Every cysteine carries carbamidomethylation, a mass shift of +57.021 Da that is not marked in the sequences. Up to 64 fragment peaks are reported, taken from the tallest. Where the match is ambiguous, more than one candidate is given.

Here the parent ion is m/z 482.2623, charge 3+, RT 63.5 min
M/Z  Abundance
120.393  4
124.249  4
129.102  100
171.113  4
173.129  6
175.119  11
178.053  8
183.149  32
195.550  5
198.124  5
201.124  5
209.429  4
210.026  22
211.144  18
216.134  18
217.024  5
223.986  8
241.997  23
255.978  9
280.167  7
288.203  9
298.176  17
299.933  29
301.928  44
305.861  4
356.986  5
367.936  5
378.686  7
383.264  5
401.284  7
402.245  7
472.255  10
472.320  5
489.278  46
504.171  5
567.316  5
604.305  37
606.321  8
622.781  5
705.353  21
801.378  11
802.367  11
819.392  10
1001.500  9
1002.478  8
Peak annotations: 489.278: y4, 604.305: y5, 705.353: y6, 216.134: b2, 298.176: internal-PLS, 802.367: y7-NH3, 801.378: y7-H2O, 175.119: y1, 472.255: y4-NH3, 819.392: y7, 1001.500: y9-H2O, 288.203: y2, 1002.478: y9-NH3, 606.321: y11-H2O^2, 280.167: internal-PLS-H2O, 402.245: y3, 198.124: b2-H2O
Putative IDs:
1) SKPLSLNTN[Deamidated]SNLR	near certain
Chemical formula: C60H105N19O22 | Calculated mass: 1443.7682 Da | Bond coverage: 8 of 12 | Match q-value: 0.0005

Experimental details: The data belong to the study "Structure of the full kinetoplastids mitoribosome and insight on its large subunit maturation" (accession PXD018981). Species in the dataset: Leishmania tarentolae and Trypanosoma cruzi cruzi. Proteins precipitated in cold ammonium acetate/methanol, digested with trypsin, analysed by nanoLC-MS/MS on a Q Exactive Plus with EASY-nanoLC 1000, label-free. Digestion protease: trypsin.